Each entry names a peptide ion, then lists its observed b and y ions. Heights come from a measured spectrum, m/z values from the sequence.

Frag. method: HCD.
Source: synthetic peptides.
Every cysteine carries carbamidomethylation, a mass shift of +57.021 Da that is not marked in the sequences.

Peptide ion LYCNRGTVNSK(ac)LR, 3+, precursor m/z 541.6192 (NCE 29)
175.1190;2 = y1
277.1547;4 = b2
288.2030;1 = y2
458.3085;1 = y3
545.3406;5 = y4
593.8362;10 = y10(2+)
659.3835;9 = y5
673.8515;100 = y11(2+)
755.3832;59 = y12(2+)
758.4519;2 = y6
865.3985;2 = b7
964.4669;1 = b8

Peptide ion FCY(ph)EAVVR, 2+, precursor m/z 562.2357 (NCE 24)
175.1190;15 = y1
274.1874;20 = y2
308.1064;42 = b2
373.2558;12 = y3
444.2929;14 = y4
488.7015;90 = y7(2+)
551.1360;13 = b3
573.3355;23 = y5
680.1786;7 = b4
751.2157;7 = b5
816.3652;100 = y6
850.2841;8 = b6
949.3525;3 = b7
976.3958;23 = y7

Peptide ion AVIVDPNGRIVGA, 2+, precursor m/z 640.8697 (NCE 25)
147.0764;6 = y2
171.1128;39 = b2
246.1448;6 = y3
284.1969;81 = b3
383.2653;23 = b4
392.2272;19 = y8(2+)
449.7407;9 = y9(2+)
461.7589;6 = b9(2+)
498.2922;20 = b5
499.2749;7 = y10(2+)
518.3009;12 = b10(2+)
555.8170;24 = y11(2+)
567.8351;6 = b11(2+)
572.3515;3 = y6
596.3458;4 = b12(2+)
686.3944;3 = y7
783.4471;100 = y8
898.4741;73 = y9
922.5105;4 = b9
997.5425;49 = y10
1035.5946;11 = b10
1110.6266;13 = y11
1134.6630;3 = b11

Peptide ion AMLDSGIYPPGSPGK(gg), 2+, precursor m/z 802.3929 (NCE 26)
203.0849;9 = b2
261.1557;3 = y1
316.1689;2 = b3
318.1772;2 = y2
415.2299;29 = y3
431.1959;5 = b4
502.2620;2 = y4
518.2279;3 = b5
559.2834;2 = y5
575.2494;7 = b6
656.3362;10 = y6
688.3334;11 = b7
753.3890;100 = y7
851.3968;14 = b8
916.4523;30 = y8
948.4495;2 = b9
1029.5364;3 = y9
1086.5579;8 = y10
1173.5898;6 = y11
1189.5558;6 = b12
1288.6168;7 = y12
1401.7009;3 = y13

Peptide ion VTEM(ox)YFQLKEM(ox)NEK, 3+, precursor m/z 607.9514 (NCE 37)
147.1128;69 = y1
201.1234;83 = b2
390.1983;29 = y3
397.6893;7 = y6(2+)
477.2014;14 = b4
518.2606;26 = y8(2+)
537.2337;40 = y4
591.7948;60 = y9(2+)
666.2763;99 = y5
673.3265;60 = y10(2+)
746.8442;33 = y11(2+)
794.3713;100 = y6
811.3655;12 = y12(2+)
861.8893;14 = y13(2+)
907.4553;83 = y7
1035.5139;41 = y8
1182.5823;43 = y9
1345.6456;14 = y10

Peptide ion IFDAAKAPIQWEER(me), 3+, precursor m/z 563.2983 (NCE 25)
189.1346;1 = y1
261.1598;15 = b2
317.1532;1 = y4(2+)
318.1772;3 = y2
376.1867;5 = b3
381.1825;1 = y5(2+)
407.7265;3 = b8(2+)
447.2238;4 = b4
486.2509;2 = y7(2+)
521.7695;2 = y8(2+)
585.8170;6 = y9(2+)
621.3375;10 = b11(2+)
633.2991;11 = y4
656.8541;17 = y11(2+)
714.3675;100 = y12(2+)
717.3930;2 = b7
761.3577;6 = y5
787.9017;41 = y13(2+)
814.4457;1 = b8
927.5298;2 = b9
971.4945;21 = y7
1042.5316;10 = y8

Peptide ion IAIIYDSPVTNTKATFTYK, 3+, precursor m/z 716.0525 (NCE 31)
147.1128;13 = y1
185.1284;100 = b2
298.2125;75 = b3
310.1761;18 = y2
411.2238;13 = y3
411.2966;7 = b4
558.2922;8 = y4
587.8088;11 = y10(2+)
637.3430;4 = y11(2+)
659.3399;10 = y5
685.8694;65 = y12(2+)
729.3854;62 = y13(2+)
730.3770;34 = y6
786.8989;36 = y14(2+)
858.4720;10 = y7
868.4305;87 = y15(2+)
924.9725;37 = y16(2+)
959.5197;11 = y8
981.5146;9 = y17(2+)
1017.0331;6 = y18(2+)
1073.5626;16 = y9
1174.6102;22 = y10
1273.6787;5 = y11
1370.7314;18 = y12
1457.7634;4 = y13
1572.7904;3 = y14

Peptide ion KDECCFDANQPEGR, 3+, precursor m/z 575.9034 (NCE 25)
229.6215;20 = y4(2+)
232.1404;9 = y2
244.1292;1 = b2
293.6508;2 = y5(2+)
347.1202;1 = b5(2+)
350.6723;3 = y6(2+)
361.1830;6 = y3
373.1718;4 = b3
386.1908;2 = y7(2+)
420.6544;1 = b6(2+)
458.2358;100 = y4
478.1678;12 = b7(2+)
513.6864;6 = b8(2+)
533.2025;5 = b4
570.7079;11 = b9(2+)
586.2944;13 = y5
634.7372;20 = b10(2+)
693.2331;14 = b5
700.3373;11 = y6
771.3744;4 = y7
840.3015;6 = b6
886.4013;3 = y8
955.3284;15 = b7
1026.3656;11 = b8
1140.4084;4 = b9
1268.4670;2 = b10

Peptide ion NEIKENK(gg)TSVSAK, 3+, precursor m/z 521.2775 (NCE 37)
147.1128;50 = y1
218.1499;39 = y2
243.1396;1 = b4(2+)
244.0928;49 = b2
296.6687;2 = y6(2+)
305.1819;97 = y3
357.1768;17 = b3
404.2504;30 = y4
417.7376;5 = y7(2+)
474.7591;2 = y8(2+)
491.2824;91 = y5
539.2804;3 = y9(2+)
592.3301;100 = y6
603.3279;73 = y10(2+)
614.3144;13 = b5
659.8699;42 = y11(2+)
672.8413;4 = b11(2+)
724.3912;10 = y12(2+)
728.3574;8 = b6
834.4680;15 = y7
948.5109;18 = y8
1077.5535;31 = y9
1205.6484;4 = y10